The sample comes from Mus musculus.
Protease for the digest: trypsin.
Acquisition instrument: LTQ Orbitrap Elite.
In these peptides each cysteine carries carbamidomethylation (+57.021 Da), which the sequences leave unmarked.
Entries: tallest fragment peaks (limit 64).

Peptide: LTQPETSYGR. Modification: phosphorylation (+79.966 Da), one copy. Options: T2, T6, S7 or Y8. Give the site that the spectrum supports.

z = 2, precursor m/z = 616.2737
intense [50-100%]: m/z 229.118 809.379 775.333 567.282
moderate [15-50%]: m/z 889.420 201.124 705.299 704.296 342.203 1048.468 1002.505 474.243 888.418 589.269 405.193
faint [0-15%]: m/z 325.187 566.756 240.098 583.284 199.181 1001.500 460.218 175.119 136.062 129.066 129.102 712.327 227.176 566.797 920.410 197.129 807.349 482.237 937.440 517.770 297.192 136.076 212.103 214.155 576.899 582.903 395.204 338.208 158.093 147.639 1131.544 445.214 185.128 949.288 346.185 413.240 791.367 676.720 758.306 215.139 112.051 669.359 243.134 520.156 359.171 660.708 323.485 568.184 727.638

y7++ at 405.193, y5+ at 583.284 and y7+ at 809.379 can be matched with the modification on T2, but not with it on T6. With the modification on T2 there is a fit to y7++ at 405.193, y5+ at 583.284 and y7+ at 809.379; with it on S7 there is not. Checked against y7++ at 405.193, y5+ at 583.284 and y7+ at 809.379: T2 fits, no fit for Y8. T2 carries the modification: LT[Phospho]QPETSYGR.

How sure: 0.99
Explained peaks: y7+ (809.379), prec-H3PO4++ (567.282), y7++ (405.193), b3-H3PO4+ (325.187), y5+ (583.284), y8-H2O++ (460.218), y1+ (175.119), y6+ (712.327), y8-NH3+ (920.410), b2-H3PO4+ (197.129), y4+ (482.237), y8+ (937.440), immonium Y (136.076), y3+ (395.204), y1-NH3+ (158.093), y7-H2O+ (791.367)